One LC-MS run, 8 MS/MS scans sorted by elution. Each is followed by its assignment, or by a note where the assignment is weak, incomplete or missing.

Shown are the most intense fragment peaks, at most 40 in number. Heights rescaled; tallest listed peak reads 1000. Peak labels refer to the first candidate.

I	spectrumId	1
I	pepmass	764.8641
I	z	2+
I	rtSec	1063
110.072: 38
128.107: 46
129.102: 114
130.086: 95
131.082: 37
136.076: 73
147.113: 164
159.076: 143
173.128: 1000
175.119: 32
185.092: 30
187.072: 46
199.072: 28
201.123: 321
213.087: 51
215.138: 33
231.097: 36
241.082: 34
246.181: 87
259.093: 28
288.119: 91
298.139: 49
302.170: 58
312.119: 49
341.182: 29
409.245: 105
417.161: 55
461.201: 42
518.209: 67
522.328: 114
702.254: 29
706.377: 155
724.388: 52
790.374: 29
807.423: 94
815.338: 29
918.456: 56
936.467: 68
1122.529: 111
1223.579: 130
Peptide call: no reliable match

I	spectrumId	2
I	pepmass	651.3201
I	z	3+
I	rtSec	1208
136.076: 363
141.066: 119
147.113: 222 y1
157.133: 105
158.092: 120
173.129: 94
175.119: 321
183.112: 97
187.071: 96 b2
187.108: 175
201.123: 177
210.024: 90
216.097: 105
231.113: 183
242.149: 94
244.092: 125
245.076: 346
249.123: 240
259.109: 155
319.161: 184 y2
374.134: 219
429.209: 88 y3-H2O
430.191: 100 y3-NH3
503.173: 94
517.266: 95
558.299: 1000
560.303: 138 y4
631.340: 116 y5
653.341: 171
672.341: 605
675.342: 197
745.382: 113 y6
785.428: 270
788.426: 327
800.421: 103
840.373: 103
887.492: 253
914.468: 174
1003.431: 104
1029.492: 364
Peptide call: ADLQNHLDTAQNALQD(+57.02)K
Est. probability: 40%

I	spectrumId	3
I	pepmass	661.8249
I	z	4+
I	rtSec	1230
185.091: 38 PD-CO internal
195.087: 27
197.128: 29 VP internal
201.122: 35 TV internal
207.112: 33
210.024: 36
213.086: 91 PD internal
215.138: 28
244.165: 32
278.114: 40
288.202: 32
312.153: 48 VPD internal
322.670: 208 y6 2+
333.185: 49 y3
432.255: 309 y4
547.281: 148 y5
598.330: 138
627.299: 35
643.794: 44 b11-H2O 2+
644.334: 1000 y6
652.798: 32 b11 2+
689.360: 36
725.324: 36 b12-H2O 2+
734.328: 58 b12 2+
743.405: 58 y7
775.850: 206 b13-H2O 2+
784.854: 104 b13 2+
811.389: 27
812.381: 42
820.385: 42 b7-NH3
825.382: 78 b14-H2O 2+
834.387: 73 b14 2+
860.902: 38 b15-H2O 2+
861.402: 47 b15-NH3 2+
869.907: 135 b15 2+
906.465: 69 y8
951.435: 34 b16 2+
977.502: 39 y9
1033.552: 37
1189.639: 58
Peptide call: KTHIQDNH(+57.02)DGTYTVAYVPDVTGR
Est. probability: 25%
Close rivals: KTHIQDNHD(+57.02)GTYTVAYVPDVTGR, 15%; KTH(+57.02)IQDNHDGTYTVAYVPDVTGR, 10%; KTHIQD(+57.02)NHDGTYTVAYVPDVTGR, 5%
These differ only in where the modification sits.

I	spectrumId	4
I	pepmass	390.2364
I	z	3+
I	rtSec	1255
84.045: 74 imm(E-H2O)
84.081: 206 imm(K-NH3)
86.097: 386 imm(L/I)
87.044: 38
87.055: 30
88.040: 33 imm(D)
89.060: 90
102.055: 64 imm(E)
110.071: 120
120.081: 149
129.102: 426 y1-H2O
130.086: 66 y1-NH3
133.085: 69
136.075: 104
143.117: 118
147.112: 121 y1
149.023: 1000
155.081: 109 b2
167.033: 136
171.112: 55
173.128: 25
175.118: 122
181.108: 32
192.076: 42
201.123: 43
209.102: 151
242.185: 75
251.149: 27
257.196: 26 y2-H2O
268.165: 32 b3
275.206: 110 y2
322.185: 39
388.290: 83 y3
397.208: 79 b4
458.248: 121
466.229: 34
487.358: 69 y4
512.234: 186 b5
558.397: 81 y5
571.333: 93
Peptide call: PGIEDVAVLKK
Est. probability: 99%
Molecular formula: C53H93N13O16 | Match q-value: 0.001 | Organism: Homo sapiens | Order taken from the database: P1-G2

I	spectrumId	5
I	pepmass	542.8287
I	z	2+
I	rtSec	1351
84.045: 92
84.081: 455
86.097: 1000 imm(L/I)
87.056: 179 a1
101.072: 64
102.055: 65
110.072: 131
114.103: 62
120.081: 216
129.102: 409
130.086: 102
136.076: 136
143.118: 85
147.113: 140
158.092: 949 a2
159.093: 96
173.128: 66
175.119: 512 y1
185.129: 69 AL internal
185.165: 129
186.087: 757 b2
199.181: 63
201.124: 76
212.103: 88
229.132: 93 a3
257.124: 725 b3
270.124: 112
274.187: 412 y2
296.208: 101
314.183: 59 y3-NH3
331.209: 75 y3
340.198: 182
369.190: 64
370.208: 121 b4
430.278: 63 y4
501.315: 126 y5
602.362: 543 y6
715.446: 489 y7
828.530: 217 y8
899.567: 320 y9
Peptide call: (+57.02)-GAALITAVGVR
Est. probability: 70%

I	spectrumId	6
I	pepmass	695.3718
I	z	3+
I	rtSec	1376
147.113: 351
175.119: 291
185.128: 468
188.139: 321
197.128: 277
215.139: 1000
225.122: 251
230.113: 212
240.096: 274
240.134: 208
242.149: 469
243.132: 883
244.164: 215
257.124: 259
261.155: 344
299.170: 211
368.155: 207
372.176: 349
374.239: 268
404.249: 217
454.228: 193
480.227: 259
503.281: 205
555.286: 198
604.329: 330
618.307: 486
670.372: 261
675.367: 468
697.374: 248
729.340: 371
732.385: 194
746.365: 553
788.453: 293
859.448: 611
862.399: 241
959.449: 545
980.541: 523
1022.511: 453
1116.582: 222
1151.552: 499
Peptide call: unidentified

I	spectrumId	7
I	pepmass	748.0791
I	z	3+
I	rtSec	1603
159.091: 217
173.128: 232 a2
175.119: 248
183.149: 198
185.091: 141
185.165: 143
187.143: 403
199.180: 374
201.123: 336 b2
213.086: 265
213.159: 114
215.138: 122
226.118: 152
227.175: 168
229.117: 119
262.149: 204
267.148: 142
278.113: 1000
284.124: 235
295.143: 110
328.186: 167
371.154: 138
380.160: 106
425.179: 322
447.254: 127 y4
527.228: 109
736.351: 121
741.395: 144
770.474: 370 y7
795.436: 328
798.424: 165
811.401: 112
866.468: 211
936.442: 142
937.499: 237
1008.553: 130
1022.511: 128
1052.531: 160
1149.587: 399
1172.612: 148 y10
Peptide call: ISDSVLVDIKD(+57.02)TEPLIQTAK
Est. probability: 20%
Close rivals: ISDSVLVDIKDTE(+57.02)PLIQTAK, 15%
These differ only in where the modification sits.

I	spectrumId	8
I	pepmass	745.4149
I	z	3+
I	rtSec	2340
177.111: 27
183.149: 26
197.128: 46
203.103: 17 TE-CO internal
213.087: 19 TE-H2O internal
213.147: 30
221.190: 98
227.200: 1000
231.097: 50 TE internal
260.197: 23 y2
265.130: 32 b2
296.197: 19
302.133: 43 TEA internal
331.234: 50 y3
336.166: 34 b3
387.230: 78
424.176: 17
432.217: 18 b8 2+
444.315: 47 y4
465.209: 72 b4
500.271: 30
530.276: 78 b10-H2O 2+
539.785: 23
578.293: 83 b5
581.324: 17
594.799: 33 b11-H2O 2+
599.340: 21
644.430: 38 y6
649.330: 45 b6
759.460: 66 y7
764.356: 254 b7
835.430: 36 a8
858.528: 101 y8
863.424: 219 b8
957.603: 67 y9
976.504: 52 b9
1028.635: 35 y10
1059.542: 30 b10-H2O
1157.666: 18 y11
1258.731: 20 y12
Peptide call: (+27.99)-VHAELADVLTEAVVDSILAIK
Est. probability: 90%
Molecular formula: C100H168N24O33 | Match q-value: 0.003 | Organism: Homo sapiens | Order taken from the database: V1-H2, S16-I17, I20-K21

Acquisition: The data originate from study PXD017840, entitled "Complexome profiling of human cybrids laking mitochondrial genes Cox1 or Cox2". Material from Homo sapiens was analysed. Sample details: run type: fraction series; strain: 143B osteosarcoma-derived cybrid; genotype: lacking mitochondrial MT-CO1 (Cox1); extract: blue-native gel slice, in-gel tryptic digest; fraction: 36. Peptides were generated by digestion with trypsin. Mass spectrometer: Q Exactive. Fragmentation method: HCD.